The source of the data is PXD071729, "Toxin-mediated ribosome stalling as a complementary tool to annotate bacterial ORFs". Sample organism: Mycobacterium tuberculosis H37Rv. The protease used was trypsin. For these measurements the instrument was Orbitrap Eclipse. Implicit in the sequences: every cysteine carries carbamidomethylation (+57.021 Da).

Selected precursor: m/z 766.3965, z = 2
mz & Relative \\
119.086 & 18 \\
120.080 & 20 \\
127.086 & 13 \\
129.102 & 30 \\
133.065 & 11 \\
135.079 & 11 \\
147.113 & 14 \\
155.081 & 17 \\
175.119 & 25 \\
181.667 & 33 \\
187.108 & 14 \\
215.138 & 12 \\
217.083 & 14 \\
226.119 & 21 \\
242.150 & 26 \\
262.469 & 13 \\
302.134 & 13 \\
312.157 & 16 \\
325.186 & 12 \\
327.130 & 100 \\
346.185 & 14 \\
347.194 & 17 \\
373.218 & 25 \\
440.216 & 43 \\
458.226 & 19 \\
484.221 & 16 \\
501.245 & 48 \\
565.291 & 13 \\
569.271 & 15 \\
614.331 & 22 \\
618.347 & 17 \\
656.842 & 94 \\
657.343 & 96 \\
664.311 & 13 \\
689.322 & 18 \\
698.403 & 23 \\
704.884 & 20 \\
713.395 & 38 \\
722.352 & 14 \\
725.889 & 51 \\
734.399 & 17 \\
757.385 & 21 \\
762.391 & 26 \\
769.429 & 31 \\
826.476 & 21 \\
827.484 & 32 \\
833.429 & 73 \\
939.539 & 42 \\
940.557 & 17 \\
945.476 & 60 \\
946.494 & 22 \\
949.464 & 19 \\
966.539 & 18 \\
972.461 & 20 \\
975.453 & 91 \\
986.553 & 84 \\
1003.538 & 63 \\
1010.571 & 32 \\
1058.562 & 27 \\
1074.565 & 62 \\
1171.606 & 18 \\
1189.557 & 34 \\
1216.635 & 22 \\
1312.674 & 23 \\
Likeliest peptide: ESLQAGIAAM(+15.99)VVGNR - 99%
Mods: oxidation on M10 | Elemental formula: C63H110N20O22S | Theoretical neutral mass: 1530.7824 Da | Mass error: -2.6 ppm | Share of listed intensity explained: 26% | Cleavages seen: 7 of 14 | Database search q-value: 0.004 | Observed mass: 1530.778 Da | Residues the ladder does not order: E1-S2, L3-Q4, G6-I7, A9-V12, G13-N14
Peak assignments: 175.119 = y1, 346.185 = y3, 762.391 = y7, 833.429 = y8, 1003.538 = y10, 1074.565 = y11, 217.083 = b2, 458.226 = b4, 769.429 = y8-CH4SO, 939.539 = y10-CH4SO, 1010.571 = y11-CH4SO, 312.157 = b3-H2O, 440.216 = b4-H2O, 734.399 = precursor-CH4SO 2+, 757.385 = precursor-H2O 2+